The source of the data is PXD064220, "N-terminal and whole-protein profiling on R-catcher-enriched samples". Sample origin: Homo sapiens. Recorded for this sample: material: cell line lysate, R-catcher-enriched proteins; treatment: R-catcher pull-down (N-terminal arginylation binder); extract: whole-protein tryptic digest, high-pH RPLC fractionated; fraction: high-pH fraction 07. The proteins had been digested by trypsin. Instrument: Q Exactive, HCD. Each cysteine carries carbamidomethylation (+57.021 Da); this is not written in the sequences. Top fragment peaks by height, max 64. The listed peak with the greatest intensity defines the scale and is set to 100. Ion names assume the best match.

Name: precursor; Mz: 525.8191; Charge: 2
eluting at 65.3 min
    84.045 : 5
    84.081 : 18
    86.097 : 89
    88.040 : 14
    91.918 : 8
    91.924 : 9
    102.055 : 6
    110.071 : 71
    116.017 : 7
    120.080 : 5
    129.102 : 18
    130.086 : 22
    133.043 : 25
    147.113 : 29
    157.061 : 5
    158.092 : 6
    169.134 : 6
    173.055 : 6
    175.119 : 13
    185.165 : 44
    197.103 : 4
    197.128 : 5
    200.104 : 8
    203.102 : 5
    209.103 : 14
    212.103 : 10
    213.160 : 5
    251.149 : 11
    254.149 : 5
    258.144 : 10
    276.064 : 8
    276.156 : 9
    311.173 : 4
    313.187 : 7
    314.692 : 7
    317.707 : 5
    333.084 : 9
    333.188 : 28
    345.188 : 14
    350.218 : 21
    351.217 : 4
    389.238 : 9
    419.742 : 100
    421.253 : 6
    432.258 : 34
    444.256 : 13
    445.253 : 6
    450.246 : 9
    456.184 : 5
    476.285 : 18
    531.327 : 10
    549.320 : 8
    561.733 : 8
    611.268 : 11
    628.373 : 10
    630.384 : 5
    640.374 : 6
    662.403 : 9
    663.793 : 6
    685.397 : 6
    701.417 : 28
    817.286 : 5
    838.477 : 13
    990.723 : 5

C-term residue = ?
Lysine, K.

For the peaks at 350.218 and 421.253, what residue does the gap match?
The peaks are 71.035 apart, matching alanine (A) with residue mass 71.037.

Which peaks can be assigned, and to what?
147.11 y1
276.16 y2
389.24 y3
630.38 y5
701.42 y6
351.22 y6 2+
838.48 y7
419.74 y7 2+
476.29 y8 2+
213.16 b2
350.22 b3
421.25 b4
549.32 b5
662.40 b6
129.10 y1-H2O
130.09 y1-NH3
258.14 y2-H2O
444.26 b8-NH3 2+
185.17 a2
200.10 internal AQ
209.10 internal HA
251.15 internal LH
313.19 internal AQI
450.25 internal LHAQ
84.05 immonium E-H2O
84.08 immonium K-NH3
86.10 immonium L/I
102.06 immonium E
110.07 immonium H

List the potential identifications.
VLHAQILEK
Confidence: confident

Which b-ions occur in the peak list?
b2, b3, b4, b5 and b6.

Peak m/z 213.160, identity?
The ion b2 accounts for m/z 213.160: the first 2 residues (VL), charge 1+.